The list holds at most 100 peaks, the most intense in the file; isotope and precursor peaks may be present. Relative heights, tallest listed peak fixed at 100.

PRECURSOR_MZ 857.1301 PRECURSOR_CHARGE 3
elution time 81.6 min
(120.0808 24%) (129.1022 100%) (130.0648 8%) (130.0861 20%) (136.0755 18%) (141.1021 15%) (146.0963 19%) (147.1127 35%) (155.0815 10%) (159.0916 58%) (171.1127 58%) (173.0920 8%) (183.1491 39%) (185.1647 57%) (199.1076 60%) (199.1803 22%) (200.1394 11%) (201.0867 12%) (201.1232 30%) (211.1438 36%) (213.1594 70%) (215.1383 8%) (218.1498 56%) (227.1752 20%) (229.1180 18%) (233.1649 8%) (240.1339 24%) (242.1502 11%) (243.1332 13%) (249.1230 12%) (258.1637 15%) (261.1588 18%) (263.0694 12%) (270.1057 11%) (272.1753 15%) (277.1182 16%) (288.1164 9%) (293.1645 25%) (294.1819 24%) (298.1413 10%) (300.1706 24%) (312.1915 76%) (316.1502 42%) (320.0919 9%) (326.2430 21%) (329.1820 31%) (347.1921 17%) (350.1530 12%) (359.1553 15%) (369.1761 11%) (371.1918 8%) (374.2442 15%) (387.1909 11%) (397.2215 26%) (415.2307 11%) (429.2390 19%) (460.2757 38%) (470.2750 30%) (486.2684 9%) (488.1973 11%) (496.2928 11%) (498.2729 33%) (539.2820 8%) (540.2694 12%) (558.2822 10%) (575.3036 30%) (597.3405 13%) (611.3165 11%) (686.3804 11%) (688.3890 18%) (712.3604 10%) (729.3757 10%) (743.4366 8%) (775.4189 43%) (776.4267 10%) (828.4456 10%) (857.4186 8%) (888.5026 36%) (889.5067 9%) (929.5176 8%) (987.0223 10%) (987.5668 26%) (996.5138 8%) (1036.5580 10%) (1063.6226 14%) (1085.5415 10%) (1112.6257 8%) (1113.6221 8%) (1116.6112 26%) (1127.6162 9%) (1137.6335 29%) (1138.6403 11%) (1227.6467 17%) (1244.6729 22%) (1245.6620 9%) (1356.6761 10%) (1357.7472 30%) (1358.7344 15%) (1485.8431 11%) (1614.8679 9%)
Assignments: 129.10 [y1-H2O], 130.09 [y1-NH3], 147.11 [y1], 155.08 [internal-TA-H2O], 159.09 [immonium W], 171.11 [a2], 173.09 [internal-TA], 183.15 [internal-PL-CO], 185.16 [internal-VL-CO], 199.11 [b2], 200.14 [y2-H2O], 201.09 [internal-AE], 201.12 [y2-NH3], 211.14 [internal-PL], 213.16 [internal-VL], 215.14 [internal-LE-CO], 218.15 [y2], 229.12 [internal-EV], 242.15 [internal-LQ], 243.13 [internal-LE], 270.11 [internal-DTA-H2O], 272.18 [internal-LW-CO], 288.12 [internal-DTA], 294.18 [b3-H2O], 298.14 [internal-VDT-H2O], 300.17 [internal-LW], 312.19 [b3], 316.15 [internal-VDT], 329.18 [y3-H2O], 347.19 [y3], 359.16 [internal-DTAA], 371.19 [internal-LQE], 397.22 [internal-PLW], 460.28 [y4], 470.28 [a4], 496.29 [internal-PLWV], 498.27 [b4], 558.28 [y5-NH3], 575.30 [y5], 597.34 [b5], 611.32 [internal-PLWVD], 688.39 [y6], 712.36 [b6], 743.44 [y13²⁺], 775.42 [y7], 776.43 [y7 isotope], 888.50 [y8], 889.51 [y8 isotope], 929.52 [y17²⁺], 987.02 [y18²⁺], 987.57 [y9], 1036.56 [y19²⁺], 1116.61 [y10], 1227.65 [y11-NH3], 1244.67 [y11], 1357.75 [y12], 1485.84 [y13]
Peptide: TPLWVDTAAEKLQEVLSLDLEAK, probability 99%
PTMs: none
Error: -0.1 ppm
Cleavages seen: 18 of 22
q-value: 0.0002
Neutral mass: 2568.368 Da

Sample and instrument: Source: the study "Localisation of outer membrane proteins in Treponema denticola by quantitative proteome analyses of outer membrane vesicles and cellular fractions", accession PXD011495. The sample material stems from Treponema denticola ATCC 35405. Sample conditions: strain: ATCC 35405. The proteins underwent trypsin digestion. For these measurements the instrument was Q Exactive.